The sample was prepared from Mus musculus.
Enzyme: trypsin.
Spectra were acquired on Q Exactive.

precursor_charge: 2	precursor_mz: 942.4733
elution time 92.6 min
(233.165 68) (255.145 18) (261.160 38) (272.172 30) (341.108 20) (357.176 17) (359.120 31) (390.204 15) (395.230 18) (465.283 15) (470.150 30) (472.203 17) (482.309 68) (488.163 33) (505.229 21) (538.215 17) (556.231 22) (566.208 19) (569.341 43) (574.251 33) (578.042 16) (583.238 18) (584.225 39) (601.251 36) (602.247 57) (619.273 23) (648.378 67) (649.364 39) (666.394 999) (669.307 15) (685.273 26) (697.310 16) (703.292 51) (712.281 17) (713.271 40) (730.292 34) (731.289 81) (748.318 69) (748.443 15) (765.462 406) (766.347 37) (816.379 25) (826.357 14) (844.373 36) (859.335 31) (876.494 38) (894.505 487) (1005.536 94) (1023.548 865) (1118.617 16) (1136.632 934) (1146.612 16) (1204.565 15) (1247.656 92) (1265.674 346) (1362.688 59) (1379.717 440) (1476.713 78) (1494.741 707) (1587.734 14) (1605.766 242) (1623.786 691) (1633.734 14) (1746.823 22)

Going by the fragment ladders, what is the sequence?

Precursor at m/z 942.4733 and 2+, hence neutral mass 1882.932 Da.

y ladder, starting at 19.018 for water plus a proton, read from the C-terminus:
y2 272.172: +253.154 = perhaps P + R (order unknown)
y4 482.309: +210.137 = perhaps L/I + P (order unknown)
y5 569.341: +87.032 = S
y6 666.394: +97.053 = P
y7 765.462: +99.068 = V
y8 894.505: +129.043 = E
y9 1023.548: +129.043 = E
y10 1136.632: +113.084 = L/I
y11 1265.674: +129.042 = E
y12 1379.717: +114.043 = N
y13 1494.741: +115.024 = D
y14 1623.786: +129.045 = E
From the last y ion to the whole peptide (MH+): 260.15 = perhaps F + L/I (order unknown)

b ladder (N-terminus first), start = proton (1.007):
b2 261.160: +260.153 = perhaps F + L/I (order unknown)
b3 390.204: +129.044 = E
b4 505.229: +115.025 = D
b5 619.273: +114.044 = N
b6 748.318: +129.045 = E

Result: <260.153>EDNELEEVPS<210.137><253.154>, incomplete where a mass is shown. L stands for leucine or isoleucine, which have the same mass.

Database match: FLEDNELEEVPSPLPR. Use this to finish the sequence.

FL accounts for the 260.153 gap (calc. 260.152).
PL accounts for the 210.137 gap (calc. 210.137).
PR accounts for the 253.154 gap (calc. 253.154).
Its calculated mass is 1882.931 Da, and the precursor gives 1882.932.

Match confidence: very strong
Fragment matches: y6 at 666.394; y10 at 1136.632; y9 at 1023.548; y13 at 1494.741; y14 at 1623.786; y8 at 894.505; y12 at 1379.717; y7 at 765.462; y11 at 1265.674; y14-H2O at 1605.766; y9-H2O at 1005.536; y11-H2O at 1247.656; b6-NH3 at 731.289; b6 at 748.318; y4 at 482.309; a2 at 233.165; y6-H2O at 648.378; y12-NH3 at 1362.688; b5-NH3 at 602.247; y5 at 569.341; y6-NH3 at 649.364; y8-H2O at 876.494; b2 at 261.160; b7-NH3 at 844.373; int(EDNE) at 488.163; int(EDN) at 359.120; y2 at 272.172; b5 at 619.273; b4 at 505.229; int(EDN-H2O) at 341.108; int(PSPL) at 395.230; y2-NH3 at 255.145; int(NEL) at 357.176; int(LEDN) at 472.203; y10-H2O at 1118.617; b3 at 390.204; y4-NH3 at 465.283